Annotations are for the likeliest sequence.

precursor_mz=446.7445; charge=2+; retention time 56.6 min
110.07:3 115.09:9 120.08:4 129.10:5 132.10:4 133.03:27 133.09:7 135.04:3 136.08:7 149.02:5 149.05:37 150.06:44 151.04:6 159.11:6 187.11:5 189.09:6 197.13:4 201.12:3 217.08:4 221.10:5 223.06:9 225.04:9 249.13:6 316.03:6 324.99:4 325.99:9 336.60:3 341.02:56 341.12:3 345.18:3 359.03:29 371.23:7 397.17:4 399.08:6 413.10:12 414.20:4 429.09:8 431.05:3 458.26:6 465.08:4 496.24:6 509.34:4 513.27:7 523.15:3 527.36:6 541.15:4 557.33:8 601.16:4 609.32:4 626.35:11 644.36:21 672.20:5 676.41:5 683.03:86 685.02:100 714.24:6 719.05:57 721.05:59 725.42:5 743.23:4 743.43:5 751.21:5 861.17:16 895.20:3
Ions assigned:
* 150.06 = y1
* 249.13 = y2
* 676.41 = y6
* 217.08 = b2
* 345.18 = b3
* 458.26 = b4
* 557.33 = b5
* 644.36 = b6
* 743.43 = b7
* 626.35 = b6-H2O
* 725.42 = b7-H2O
* 189.09 = a2
Match: SEKLVSVM
Reliability: very high, 99%
Modified residues: none
Formula: C38H69N9O13S
Calculated mass: 891.4736 Da
Error: +1.0 ppm
Backbone bonds with an ion: 6 of 7
Protein: Outer dense fiber protein 2 (ODF2, Q5BJF6)
Location: 96-103
Protein's organism: Homo sapiens
Order not shown by the fragments: S1-E2

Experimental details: The material is from Homo sapiens. The sample: material: primary tumor tissue (large intestine); clinical group: colorectal adenocarcinoma; extract: HLA class I peptides (W6/32 immunoprecipitation). The peptides were analyzed without enzymatic digestion. Recorded on Orbitrap Ascend.